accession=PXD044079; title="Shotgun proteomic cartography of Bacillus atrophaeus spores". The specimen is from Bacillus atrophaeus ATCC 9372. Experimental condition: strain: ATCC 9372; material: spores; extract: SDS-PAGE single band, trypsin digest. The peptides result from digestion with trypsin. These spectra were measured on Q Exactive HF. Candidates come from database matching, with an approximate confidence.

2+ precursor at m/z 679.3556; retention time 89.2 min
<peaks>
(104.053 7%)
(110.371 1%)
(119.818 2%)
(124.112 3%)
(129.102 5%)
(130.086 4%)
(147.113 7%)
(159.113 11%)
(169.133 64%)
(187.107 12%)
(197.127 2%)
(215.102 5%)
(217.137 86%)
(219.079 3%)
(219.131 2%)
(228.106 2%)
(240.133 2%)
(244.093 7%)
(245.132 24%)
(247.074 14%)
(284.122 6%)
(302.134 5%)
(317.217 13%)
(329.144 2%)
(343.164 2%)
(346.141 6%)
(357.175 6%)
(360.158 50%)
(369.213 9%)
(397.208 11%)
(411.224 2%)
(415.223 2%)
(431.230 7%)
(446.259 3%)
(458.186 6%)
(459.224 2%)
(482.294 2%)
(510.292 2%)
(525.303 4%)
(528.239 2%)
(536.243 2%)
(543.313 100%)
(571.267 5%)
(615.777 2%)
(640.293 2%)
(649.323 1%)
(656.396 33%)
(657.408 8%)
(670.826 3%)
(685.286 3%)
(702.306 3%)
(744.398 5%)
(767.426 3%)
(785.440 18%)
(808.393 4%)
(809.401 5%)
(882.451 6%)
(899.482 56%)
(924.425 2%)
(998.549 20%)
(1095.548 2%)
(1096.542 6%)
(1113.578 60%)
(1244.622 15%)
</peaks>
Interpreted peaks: imm. M 104.05, y1-H2O 129.10, y1-NH3 130.09, y1 147.11, int. DV-CO 187.11, int. DV 215.10, a2 217.14, int. MD-CO 219.08, int. NE 244.09, b2 245.13, int. MD 247.07, int. PEG 284.12, y3 317.22, int. DVN 329.14, int. MDV 346.14, int. NEL 357.18, b3 360.16, int. LPEG 397.21, a4 431.23, y4 446.26, int. DVNE 458.19, b4 459.22, y5-H2O 525.30, y5 543.31, y6 656.40, b6-NH3 685.29, b6 702.31, y7-H2O 767.43, y7 785.44, y8-NH3 882.45, y8 899.48, y9 998.55, y10-NH3 1096.54, y10 1113.58, y11 1244.62
Possible peptides:
- IMDVNELPEGIK, probability 99%
Molecular formula: C59H100N14O20S; Error: +0.5 ppm; Cleavages seen: 10 of 11; Neutral mass: 1356.697 Da; Order taken from the database: G10-I11